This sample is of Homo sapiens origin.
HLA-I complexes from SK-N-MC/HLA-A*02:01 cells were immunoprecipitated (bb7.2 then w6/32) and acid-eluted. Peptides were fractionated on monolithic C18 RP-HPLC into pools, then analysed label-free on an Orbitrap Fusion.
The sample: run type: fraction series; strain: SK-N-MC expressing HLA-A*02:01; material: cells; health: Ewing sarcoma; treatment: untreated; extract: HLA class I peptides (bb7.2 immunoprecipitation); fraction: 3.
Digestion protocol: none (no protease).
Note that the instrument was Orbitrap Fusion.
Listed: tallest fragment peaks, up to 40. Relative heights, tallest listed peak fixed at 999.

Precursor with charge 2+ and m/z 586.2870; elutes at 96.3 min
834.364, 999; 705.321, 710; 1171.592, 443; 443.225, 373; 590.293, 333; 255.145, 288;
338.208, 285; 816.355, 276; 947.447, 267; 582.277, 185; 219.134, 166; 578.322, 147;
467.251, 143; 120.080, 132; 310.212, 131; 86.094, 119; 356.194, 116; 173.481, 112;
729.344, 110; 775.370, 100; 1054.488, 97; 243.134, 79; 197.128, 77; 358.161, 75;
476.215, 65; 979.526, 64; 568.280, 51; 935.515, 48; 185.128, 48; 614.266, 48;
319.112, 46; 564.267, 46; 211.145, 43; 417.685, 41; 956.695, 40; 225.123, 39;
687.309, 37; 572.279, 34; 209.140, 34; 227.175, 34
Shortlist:
1. (pyro)-QLIEDFSTHV	99%
Modified residues: cyclisation to pyroglutamate on the N-terminus
Molecular formula: C53H78N12O18
Mass error: +3.2 ppm
Matched intensity: 76%
Cleavages seen: 8 of 9
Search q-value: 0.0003
Ions assigned: 120.080 immonium F | 197.128 a2 | 225.123 b2 | 227.175 LI internal | 243.134 IE internal | 255.145 y2 | 310.212 a3 | 338.208 b3 | 356.194 y3 | 358.161 IED internal | 417.685 y7^2 | 443.225 y4 | 467.251 b4 | 564.267 b5-18 | 572.279 y5-18 | 582.277 b5 | 590.293 y5 | 687.309 y6-18 | 705.321 y6 | 729.344 b6 | 816.355 y7-18 | 834.364 y7 | 947.447 y8 | 1054.488 b9